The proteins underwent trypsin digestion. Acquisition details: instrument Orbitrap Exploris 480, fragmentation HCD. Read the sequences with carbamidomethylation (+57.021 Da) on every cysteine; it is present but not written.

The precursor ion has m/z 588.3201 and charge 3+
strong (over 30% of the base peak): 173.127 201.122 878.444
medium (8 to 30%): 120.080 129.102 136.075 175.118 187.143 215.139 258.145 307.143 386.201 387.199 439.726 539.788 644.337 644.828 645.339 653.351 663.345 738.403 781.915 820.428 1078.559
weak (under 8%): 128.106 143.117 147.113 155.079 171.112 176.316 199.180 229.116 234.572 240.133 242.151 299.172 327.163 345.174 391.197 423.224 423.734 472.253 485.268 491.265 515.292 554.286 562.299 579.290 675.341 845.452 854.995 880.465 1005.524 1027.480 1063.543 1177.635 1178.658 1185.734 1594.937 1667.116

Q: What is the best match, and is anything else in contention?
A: SLSGLQVSIPHEKPDR - 99%

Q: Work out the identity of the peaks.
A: 143.117 internal GL-28, 171.112 internal GL, 173.127 a2, 175.118 y1, 201.122 b2, 240.133 internal EK-18, 242.151 internal LQ, 258.145 internal EK, 299.172 internal GLQ, 327.163 b4-18, 345.174 b4, 386.201 internal SGLQ, 387.199 y3, 391.197 y6^2, 439.726 y7^2, 515.292 y4, 539.788 y9^2, 644.337 y5, 644.828 y11-17^2, 653.351 y11^2, 738.403 y13^2, 781.915 y14^2, 878.444 y7, 1078.559 y9, 1177.635 y10

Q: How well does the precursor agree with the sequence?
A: That is an error of +0.6 ppm, since the calculated m/z is 588.3197.

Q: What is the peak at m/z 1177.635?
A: Assignment for m/z 1177.635: y10, i.e. the last 10 residues (VSIPHEKPDR), charge 1+.

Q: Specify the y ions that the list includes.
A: y1, y3, y4, y5, y6, y7, y9, y10, y11, y13 and y14.